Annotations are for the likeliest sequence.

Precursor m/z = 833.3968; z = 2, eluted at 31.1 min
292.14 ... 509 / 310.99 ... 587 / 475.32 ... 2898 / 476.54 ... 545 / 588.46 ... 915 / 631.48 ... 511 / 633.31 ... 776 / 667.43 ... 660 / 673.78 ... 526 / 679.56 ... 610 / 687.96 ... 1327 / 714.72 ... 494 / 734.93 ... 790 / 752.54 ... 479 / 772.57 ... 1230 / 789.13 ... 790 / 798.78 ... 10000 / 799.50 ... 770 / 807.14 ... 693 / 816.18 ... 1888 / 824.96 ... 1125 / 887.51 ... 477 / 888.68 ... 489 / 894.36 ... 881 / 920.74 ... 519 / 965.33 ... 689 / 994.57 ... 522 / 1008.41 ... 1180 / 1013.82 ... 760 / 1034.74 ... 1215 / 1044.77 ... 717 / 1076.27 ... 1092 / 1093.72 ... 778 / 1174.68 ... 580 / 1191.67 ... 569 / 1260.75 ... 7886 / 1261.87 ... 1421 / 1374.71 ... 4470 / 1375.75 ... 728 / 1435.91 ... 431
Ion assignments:
292.14  b2
475.32  y4
588.46  y5
687.96  y12(2+)
772.57  y7
887.51  y8
894.36  b7
965.33  b8
1034.74  y9
1174.68  b10-NH3
1191.67  b10
1260.75  y11
1261.87  y11+i
1374.71  y12
1375.75  y12+i
Rank 1: YQNPEFDALLNEGR
Est. probability: 99%
Also possible: none found
Mods: none
Elemental formula: C73H108N20O25
Monoisotopic mass: 1664.7794 Da
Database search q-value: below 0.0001
Protein: ABC transporter substrate-binding protein (B2M23_13675, A0AAC9QVZ9)
Position in protein: 452-465
Precursor neutral mass: 1664.779 Da
Residues whose order the peaks leave open: Y1-Q2, P4-E5, N11-R14

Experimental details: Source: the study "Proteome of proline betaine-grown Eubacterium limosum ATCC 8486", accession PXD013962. Sample organism: Eubacterium limosum. Anaerobic cultures harvested at OD600 0.45; cryogrinding, RIPA and urea/thiourea lysis, TCA precipitation, trypsin digestion; 2D LC (high-pH C18, 8 fractions, then low-pH C18) on Orbitrap Fusion with CID/ETD ion-trap MS2. The sample: strain: ATCC 8486; material: cells; medium: defined medium with 50 mM proline betaine; treatment: growth substrate proline betaine. The sample was digested using trypsin. Tandem mass spectra were obtained on Orbitrap Fusion. MS2 resolution: low (0.5 m/z tolerance).